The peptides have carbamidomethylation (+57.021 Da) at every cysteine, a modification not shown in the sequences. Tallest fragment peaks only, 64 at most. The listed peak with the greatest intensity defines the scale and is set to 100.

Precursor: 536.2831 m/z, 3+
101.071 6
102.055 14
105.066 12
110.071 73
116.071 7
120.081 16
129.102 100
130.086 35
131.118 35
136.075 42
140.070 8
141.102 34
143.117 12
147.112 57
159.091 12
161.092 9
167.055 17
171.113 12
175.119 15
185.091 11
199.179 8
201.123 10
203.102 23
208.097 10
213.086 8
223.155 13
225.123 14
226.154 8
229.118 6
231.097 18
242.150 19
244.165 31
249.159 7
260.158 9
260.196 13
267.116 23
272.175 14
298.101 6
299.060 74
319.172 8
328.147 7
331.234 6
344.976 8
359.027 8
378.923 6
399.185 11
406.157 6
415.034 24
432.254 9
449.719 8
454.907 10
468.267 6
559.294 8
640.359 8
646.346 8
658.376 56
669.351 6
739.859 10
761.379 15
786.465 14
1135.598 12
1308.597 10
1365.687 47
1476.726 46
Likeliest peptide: IQTEEGYKPTEALK - confident
Modifications: none
Chemical formula: C71H115N17O25
Monoisotopic mass: 1605.8250 Da
Mass error: +1.5 ppm
Matched intensity: 43%
Bonds covered: 7 of 13
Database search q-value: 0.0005
From protein: DNA-directed RNA polymerase II core subunit (DASC09_025870, A0AAV5QKE4)
Position in protein: 75-88
Stretches of unproven order: I1-Q2, T3-E4, E5-Y7, P9-E11
Marked peaks:
101.071 imm(Q)
102.055 imm(E)
129.102 y1-H2O
130.086 y1-NH3
136.075 imm(Y)
147.112 y1
225.123 b2-NH3
242.150 b2
260.196 y2
328.147 int(PTE)
331.234 y3
399.185 int(PTEA)
559.294 y10-H2O++
658.376 y6
786.465 y7
1135.598 y10
1365.687 y12
1476.726 y13-NH3

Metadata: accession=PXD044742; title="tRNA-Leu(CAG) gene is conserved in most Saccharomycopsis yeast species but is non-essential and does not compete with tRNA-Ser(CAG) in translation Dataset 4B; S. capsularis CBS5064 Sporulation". Species: Saccharomycopsis capsularis. Cleavage enzyme: trypsin. Acquired on Q Exactive. Fragments with a clear isotope pattern were recalculated as singly charged ions.